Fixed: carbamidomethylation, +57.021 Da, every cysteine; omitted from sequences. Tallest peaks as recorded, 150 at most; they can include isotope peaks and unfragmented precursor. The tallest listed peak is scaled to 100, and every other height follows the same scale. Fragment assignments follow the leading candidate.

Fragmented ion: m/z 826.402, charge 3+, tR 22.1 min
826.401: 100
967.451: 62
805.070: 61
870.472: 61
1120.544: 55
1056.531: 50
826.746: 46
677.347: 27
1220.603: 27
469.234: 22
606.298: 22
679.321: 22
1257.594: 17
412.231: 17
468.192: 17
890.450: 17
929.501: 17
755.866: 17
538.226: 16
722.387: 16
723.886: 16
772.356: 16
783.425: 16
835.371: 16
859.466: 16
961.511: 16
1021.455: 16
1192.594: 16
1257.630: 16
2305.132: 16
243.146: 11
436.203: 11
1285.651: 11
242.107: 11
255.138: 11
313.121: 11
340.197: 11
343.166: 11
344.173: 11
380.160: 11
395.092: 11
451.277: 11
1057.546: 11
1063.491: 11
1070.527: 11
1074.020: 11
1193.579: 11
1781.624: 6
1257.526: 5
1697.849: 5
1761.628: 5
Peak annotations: parent+++ 826.401 | b11 967.451 | y10-CH4SO 870.472 | y12 1120.544 | y12-CH4SO 1056.531 | y7 677.347 | b14 1220.603 | y6 606.298 | b15++ 679.321 | y13 1257.594 | y16++ 755.866 | b7-H2O 538.226 | b17++ 772.356 | b19-H2O++ 835.371 | a14 1192.594 | y25 2305.132 | internal-GPKG 340.197 | y23++ 1074.020
Potential peptides:
  GDTGPAGPKGEPGVHGESGIAGVM(+15.99)GAR (very likely, 90%)
Mods: oxidation on M24 | Formula: C102H165N33O37S | Theoretical neutral mass: 2476.1765 Da | Intensity explained: 53% | Measured neutral mass: 2476.184 Da | Order not shown by the fragments: G1-D2, T3-G4, P5-E11, P12-V14, G16-E17, S18-I20, G22-R27

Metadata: Sample species: Cyprinus carpio. Conditions of this sample: material: skin mucus; treatment: non-exposed control; group: non-exposed control. Digestion: trypsin. The mass spectrometer was TripleTOF 5600.